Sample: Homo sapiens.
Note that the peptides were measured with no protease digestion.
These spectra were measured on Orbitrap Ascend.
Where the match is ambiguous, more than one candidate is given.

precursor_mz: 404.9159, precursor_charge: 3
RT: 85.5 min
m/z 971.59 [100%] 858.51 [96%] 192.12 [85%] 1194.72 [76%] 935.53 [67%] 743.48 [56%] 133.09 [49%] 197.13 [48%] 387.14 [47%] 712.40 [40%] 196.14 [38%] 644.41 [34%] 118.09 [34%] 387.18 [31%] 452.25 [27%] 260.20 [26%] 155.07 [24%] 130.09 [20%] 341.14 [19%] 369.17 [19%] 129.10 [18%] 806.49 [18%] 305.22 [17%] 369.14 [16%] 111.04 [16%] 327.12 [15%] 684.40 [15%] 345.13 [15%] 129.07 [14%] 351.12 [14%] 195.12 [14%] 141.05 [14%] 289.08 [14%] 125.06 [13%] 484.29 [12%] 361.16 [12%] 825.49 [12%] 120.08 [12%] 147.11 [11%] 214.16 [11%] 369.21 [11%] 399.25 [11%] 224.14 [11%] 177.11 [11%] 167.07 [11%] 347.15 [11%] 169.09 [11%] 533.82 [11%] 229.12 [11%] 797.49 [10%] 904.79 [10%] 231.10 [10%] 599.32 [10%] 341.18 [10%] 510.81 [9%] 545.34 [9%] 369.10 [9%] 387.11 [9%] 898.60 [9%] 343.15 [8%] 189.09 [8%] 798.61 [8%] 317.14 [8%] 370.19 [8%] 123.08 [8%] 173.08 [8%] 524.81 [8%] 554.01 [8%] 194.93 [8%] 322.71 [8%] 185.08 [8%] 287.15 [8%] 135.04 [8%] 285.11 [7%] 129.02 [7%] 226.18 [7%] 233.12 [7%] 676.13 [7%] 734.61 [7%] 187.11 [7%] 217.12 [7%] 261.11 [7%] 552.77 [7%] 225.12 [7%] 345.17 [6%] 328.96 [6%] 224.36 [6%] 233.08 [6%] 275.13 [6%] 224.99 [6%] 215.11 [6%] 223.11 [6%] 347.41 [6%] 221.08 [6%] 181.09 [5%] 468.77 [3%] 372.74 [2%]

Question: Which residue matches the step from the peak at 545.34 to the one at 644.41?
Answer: Gap 99.07: valine (V), residue mass 99.07.

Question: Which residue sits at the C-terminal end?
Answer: Lysine (K)

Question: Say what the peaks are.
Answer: y1+ +K at 147.11 | y2+ +L at 260.20 | y3++ +E at 195.12 | y4+ +R at 545.34 | y5+ +V at 644.41 | y5++ at 322.71 | y6+ +V at 743.48 | y7+ +D at 858.51 | y8+ +L at 971.59 | b9++ at 533.82 | y1-H2O+ at 129.10 | y1-NH3+ at 130.09 | b2-H2O+ at 224.14 | b2-NH3+ at 225.12 | b4-H2O+ at 452.25 | b7-H2O+ at 806.49 | b8-H2O+ at 935.53 | b9-H2O++ at 524.81 | a2+ at 214.16 | p-NH3+++ at 399.25 | internal-VVRE at 484.29

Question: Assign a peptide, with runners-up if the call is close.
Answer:
  QILDVVRELK	99%

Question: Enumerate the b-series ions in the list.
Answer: b9.

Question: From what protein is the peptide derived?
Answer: Protein zyg-11 homolog B (ZYG11B, Q9C0D3), residues 228 to 237.

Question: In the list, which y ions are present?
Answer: y1, y2, y3, y4, y5, y6, y7 and y8.

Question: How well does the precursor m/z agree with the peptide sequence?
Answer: The m/z calculates to 404.9152, so the error is +1.7 ppm.